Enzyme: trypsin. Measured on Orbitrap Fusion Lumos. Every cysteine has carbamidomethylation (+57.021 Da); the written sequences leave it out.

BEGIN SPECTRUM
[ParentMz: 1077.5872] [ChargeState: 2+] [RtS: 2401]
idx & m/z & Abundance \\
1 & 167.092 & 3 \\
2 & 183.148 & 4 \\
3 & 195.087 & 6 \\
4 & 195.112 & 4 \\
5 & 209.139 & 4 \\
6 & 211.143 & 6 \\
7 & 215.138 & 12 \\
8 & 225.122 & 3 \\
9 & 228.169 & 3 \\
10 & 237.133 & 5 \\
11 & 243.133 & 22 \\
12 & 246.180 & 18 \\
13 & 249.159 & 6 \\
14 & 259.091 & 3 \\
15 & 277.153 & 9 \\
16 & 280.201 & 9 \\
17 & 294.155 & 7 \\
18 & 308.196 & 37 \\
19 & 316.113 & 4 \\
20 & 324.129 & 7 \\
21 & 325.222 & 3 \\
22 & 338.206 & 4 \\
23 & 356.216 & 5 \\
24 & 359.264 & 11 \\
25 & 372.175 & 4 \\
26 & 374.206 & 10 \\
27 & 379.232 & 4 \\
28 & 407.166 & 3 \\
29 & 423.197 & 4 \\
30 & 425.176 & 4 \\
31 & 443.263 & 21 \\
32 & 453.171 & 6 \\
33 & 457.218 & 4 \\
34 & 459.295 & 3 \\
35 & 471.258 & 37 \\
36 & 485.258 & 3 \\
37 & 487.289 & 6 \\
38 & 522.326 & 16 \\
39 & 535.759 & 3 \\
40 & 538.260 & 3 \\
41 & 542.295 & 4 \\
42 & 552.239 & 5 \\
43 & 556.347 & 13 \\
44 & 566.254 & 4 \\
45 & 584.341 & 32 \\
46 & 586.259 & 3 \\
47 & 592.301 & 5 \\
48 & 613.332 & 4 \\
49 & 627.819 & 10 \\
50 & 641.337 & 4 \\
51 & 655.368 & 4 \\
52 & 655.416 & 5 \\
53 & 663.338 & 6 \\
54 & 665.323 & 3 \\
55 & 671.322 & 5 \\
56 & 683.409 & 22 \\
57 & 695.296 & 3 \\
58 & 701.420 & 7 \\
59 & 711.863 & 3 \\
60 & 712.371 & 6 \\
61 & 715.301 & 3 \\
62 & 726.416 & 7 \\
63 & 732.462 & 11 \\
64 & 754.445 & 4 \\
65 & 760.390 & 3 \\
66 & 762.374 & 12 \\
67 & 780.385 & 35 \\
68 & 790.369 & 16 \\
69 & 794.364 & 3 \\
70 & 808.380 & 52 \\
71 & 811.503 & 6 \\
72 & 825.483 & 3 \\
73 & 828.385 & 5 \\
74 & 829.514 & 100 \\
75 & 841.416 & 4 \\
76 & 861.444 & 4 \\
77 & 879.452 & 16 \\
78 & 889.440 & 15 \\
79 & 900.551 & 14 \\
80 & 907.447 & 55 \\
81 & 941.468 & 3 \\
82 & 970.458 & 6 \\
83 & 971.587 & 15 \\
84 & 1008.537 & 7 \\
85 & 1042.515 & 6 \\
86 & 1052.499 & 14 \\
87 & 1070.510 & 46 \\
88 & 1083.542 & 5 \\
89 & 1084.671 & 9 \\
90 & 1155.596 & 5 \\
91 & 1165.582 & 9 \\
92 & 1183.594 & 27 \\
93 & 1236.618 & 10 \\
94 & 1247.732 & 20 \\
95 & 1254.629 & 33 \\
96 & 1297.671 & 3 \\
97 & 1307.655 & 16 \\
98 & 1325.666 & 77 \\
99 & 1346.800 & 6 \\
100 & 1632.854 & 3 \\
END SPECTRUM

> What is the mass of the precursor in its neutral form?
The m/z less the proton mass (1.00728), all multiplied by 2, is 2153.160 Da.

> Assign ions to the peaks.
* 246.180 = y2
* 359.264 = y3
* 522.326 = y4
* 732.462 = y6
* 829.514 = y7
* 900.551 = y8
* 971.587 = y9
* 1084.671 = y10
* 1247.732 = y11
* 1346.800 = y12
* 243.133 = b2
* 356.216 = b3
* 485.258 = b4
* 671.322 = b6
* 808.380 = b7
* 907.447 = b8
* 1070.510 = b9
* 535.759 = b9^2
* 1183.594 = b10
* 592.301 = b10^2
* 1254.629 = b11
* 627.819 = b11^2
* 1325.666 = b12
* 663.338 = b12^2
* 711.863 = b13^2
* 760.390 = b14^2
* 1632.854 = b15
* 228.169 = y2-18
* 225.122 = b2-18
* 338.206 = b3-18
* 790.369 = b7-18
* 889.440 = b8-18
* 1052.499 = b9-18
* 1165.582 = b10-18
* 1236.618 = b11-18
* 1307.655 = b12-18
* 215.138 = a2
* 780.385 = a7
* 879.452 = a8
* 1042.515 = a9
* 1155.596 = a10
* 1297.671 = a12
* 167.092 = int(GH-28)
* 183.148 = int(PL-28)
* 195.087 = int(GH)
* 195.112 = int(PP)
* 209.139 = int(HV-28)
* 211.143 = int(PL)
* 237.133 = int(HV)
* 249.159 = int(YI-28)
* 259.091 = int(EE)
* 277.153 = int(YI)
* 294.155 = int(GHV)
* 308.196 = int(PPL)
* 316.113 = int(EEG)
* 324.129 = int(EGH)
* 372.175 = int(IEE)
* 374.206 = int(PLY)
* 379.232 = int(APPL)
* 423.197 = int(EGHV)
* 453.171 = int(EEGH)
* 457.218 = int(GHVY)
* 471.258 = int(PPLY)
* 487.289 = int(PLYL)
* 584.341 = int(PPLYL)
* 683.409 = int(PPLYLV)

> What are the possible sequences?
ELIEEGHVYIAAPPLYLVK - firm

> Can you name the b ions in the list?
b2, b3, b4, b6, b7, b8, b9, b10, b11, b12, b13, b14 and b15.

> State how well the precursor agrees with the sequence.
That is an error of -8.1 ppm, since the calculated m/z is 1077.5959.

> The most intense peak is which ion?
m/z 829.514 is assigned as y7, that is, the last 7 residues (PPLYLVK), charge 1+.